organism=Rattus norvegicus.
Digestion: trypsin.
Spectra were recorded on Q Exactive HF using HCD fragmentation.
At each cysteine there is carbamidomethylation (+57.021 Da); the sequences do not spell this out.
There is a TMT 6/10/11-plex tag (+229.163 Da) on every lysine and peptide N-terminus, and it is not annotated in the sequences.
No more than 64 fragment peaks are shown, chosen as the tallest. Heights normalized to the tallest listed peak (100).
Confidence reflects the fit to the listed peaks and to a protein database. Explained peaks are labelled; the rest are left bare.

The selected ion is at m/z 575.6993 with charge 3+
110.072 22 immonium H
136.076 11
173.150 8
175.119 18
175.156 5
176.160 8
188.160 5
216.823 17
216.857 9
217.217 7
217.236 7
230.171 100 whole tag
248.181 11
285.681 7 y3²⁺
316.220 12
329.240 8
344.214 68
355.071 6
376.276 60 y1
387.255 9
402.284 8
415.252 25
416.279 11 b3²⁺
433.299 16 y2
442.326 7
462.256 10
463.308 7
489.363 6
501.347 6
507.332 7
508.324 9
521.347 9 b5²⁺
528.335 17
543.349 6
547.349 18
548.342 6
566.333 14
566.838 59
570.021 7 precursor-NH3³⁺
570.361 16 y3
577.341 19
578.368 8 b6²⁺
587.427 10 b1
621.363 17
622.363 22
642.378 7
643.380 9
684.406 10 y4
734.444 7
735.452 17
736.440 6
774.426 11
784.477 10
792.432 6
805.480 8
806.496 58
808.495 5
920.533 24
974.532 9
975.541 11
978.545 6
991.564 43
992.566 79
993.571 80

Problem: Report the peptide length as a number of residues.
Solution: A total of 9 residues.

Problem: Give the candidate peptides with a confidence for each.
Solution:
1. KPFPINHGK - 99%

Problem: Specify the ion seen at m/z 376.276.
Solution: Ion y1 is the peak at m/z 376.276: the last residue (K), charge 1+.